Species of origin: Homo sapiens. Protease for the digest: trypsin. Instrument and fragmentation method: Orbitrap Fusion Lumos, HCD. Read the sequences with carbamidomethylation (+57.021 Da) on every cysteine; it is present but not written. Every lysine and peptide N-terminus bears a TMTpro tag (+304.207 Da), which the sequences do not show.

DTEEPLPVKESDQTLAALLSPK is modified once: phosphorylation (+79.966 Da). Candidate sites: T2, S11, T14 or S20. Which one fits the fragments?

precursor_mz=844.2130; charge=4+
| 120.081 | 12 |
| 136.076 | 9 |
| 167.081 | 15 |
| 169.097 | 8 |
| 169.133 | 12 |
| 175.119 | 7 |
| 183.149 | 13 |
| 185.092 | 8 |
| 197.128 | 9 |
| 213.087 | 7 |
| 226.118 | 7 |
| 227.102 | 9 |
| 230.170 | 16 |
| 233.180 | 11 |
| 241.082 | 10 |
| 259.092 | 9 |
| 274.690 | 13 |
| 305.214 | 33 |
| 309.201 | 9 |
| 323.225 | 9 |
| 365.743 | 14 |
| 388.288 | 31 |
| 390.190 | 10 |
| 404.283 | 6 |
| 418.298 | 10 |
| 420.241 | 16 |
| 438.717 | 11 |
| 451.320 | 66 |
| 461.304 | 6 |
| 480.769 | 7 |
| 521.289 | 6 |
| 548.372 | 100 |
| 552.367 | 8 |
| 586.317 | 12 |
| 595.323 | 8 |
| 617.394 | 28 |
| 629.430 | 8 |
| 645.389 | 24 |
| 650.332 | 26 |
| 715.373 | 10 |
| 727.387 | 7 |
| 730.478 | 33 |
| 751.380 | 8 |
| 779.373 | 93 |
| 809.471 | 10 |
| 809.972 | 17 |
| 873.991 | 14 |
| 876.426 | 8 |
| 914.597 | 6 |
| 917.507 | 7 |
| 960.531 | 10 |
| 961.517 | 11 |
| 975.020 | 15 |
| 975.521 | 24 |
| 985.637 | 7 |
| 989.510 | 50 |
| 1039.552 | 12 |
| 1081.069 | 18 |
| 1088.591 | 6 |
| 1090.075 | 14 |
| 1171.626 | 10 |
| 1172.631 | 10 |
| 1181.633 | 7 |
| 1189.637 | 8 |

Fits S20, not T14: y3 at 715.373 and b16++ at 1181.633. It is S20, and not S11, that fits y3 at 715.373, b11++ at 917.507 and b12++ at 975.020. S20, not T2, is consistent with b3 at 650.332, b4 at 779.373 and b6 at 989.510. Modification site S20, peptide DTEEPLPVKESDQTLAALLS(ph)PK.

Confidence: very strong
Fragment ions: 169.133: internal PV-CO; 197.128: internal PV; 227.102: internal EP; 241.082: internal EE-H2O; 259.092: internal EE; 274.690: y2++; 305.214: cleaved tag; 309.201: y3-H3PO4++; 365.743: y4-H3PO4++; 420.241: b1; 451.320: y1; 521.289: b2; 548.372: y2; 617.394: y3-H3PO4; 629.430: internal PVK; 650.332: b3; 715.373: y3; 730.478: y4-H3PO4; 751.380: a4; 779.373: b4; 809.471: b9++; 809.972: b9++ M+1; 873.991: b10++; 876.426: b5; 914.597: y6-H3PO4; 917.507: b11++; 960.531: internal PVKESD; 961.517: a6; 975.020: b12++; 975.521: b12++ M+1; 985.637: y7-H3PO4; 989.510: b6; 1081.069: b14-NH3++; 1172.631: b16-H2O++; 1181.633: b16++